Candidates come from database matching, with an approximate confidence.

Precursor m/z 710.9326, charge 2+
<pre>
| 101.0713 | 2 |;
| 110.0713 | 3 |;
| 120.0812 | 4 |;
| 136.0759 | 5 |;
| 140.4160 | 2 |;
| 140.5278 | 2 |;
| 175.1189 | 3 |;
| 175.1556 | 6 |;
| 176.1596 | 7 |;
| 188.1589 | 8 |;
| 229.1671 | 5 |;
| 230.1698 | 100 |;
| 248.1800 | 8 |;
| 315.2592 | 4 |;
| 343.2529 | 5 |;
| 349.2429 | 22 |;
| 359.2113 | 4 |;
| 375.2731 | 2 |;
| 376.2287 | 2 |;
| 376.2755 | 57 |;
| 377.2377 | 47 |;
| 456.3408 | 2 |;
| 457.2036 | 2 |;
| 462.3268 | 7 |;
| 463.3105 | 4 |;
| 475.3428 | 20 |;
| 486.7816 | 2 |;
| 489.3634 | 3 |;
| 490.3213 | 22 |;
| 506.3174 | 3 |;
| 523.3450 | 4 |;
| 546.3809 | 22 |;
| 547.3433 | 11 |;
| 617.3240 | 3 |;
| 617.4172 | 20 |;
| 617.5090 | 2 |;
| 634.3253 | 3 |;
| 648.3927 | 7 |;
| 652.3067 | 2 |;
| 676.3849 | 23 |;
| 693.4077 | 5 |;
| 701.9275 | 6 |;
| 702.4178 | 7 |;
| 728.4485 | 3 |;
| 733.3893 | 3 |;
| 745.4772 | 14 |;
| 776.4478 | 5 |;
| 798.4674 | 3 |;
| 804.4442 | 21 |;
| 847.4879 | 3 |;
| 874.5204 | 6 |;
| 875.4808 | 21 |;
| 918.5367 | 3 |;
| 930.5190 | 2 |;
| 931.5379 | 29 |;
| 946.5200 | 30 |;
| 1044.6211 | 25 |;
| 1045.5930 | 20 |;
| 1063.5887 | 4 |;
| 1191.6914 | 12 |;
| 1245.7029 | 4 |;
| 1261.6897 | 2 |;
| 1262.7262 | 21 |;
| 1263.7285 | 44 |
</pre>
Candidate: (tmt)-FLGEQAAVK(tmt) (0.99)
Calculated monoisotopic mass: 1419.8491 Da
Error: +1.1 ppm
Explained intensity: 73%
Cleavages seen: 8 of 8
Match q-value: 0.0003
Protein: Trafficking protein particle complex subunit 12 (TRAPPC12, A0A8V0XFJ5)
Residues: 420-428
Species: Gallus gallus
Neutral mass: 1419.851 Da
Fragment annotation: intact tag at 230.1698, y1 at 376.2755, b1 at 377.2377, b7 at 946.5200, y7 at 931.5379, y8 at 1044.6211, b4 at 676.3849, a1 at 349.2429, b2 at 490.3213, y3 at 546.3809, b6 at 875.4808, b5 at 804.4442, y4 at 617.4172, y2 at 475.3428, b8 at 1045.5930, y5 at 745.4772, b3 at 547.3433, p-NH3++ at 702.4178, a4 at 648.3927, a2 at 462.3268, y6 at 874.5204, p-H2O++ at 701.9275, a5 at 776.4478, immonium F at 120.0812, y5-NH3 at 728.4485, a6 at 847.4879, immonium Q at 101.0713

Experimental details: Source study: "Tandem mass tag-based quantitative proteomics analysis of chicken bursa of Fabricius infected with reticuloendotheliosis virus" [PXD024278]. The specimen is from Gallus gallus. Sample conditions: strain: specific-pathogen-free chicken; material: bursa of Fabricius; fraction: 5. The proteins had been digested by trypsin. The spectra come from Q Exactive Plus, and fragmentation was by HCD.